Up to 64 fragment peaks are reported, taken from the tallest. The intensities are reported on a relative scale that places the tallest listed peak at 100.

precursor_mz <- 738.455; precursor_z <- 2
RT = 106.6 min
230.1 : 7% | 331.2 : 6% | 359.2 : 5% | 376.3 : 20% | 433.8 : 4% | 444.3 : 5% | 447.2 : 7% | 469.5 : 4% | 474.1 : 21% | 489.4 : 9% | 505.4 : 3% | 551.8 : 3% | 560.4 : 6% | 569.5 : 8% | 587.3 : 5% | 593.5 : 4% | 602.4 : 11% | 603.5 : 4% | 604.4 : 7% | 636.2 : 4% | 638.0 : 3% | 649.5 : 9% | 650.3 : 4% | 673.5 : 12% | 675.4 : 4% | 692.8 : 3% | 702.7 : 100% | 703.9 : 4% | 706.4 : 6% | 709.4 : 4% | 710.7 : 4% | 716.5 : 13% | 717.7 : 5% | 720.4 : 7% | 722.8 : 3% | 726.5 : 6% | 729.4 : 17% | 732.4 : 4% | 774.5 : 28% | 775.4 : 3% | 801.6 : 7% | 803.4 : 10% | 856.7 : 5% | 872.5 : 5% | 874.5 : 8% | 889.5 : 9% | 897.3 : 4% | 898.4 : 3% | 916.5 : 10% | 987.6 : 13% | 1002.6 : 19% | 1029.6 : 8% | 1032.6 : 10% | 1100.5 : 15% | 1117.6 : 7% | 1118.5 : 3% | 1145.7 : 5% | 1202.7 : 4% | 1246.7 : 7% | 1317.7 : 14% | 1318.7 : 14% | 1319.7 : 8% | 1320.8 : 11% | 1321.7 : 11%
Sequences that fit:
- (tmt)-TIC(cam)AGALIAK(tmt) (prob. 0.99)
Mods: a TMT 6/10/11-plex tag on the N-terminus, carbamidomethylation on C3 and a TMT 6/10/11-plex tag on K10; Monoisotopic mass: 1474.8947 Da; Intensity explained: 29%; Backbone bonds with an ion: 9 of 9; Protein: Granzyme A (GZMA, P12544); Organism: Homo sapiens; Measured neutral mass: 1474.895 Da; Stretches of unproven order: none
Explained peaks: 376.3 y1; 447.2 y2; 560.4 y3; 673.5 y4; 801.6 y6; 872.5 y7; 1032.6 y8; 1145.7 y9; 331.2 b1; 444.3 b2; 604.4 b3; 675.4 b4; 732.4 b5; 803.4 b6; 916.5 b7; 1029.6 b8; 1100.5 b9; 359.2 y1-NH3; 726.5 y5-H2O; 587.3 b3-NH3; 729.4 p-H2O^2

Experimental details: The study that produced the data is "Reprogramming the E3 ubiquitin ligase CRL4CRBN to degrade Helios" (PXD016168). This one is from Homo sapiens. Sample details: run type: fraction series; strain: Jurkat; material: cells; health: T-cell acute lymphoblastic leukemia cell line; time: 4 hours; tmt channels: vehicle (DMSO) x3, ALV1 1 µM, ALV2 1 µM; fraction: 5. The peptides come from proteins digested with trypsin. Peptides were fragmented with CID and the spectra were recorded on Orbitrap Fusion Lumos. Expect fragment mass errors of up to 0.5 m/z.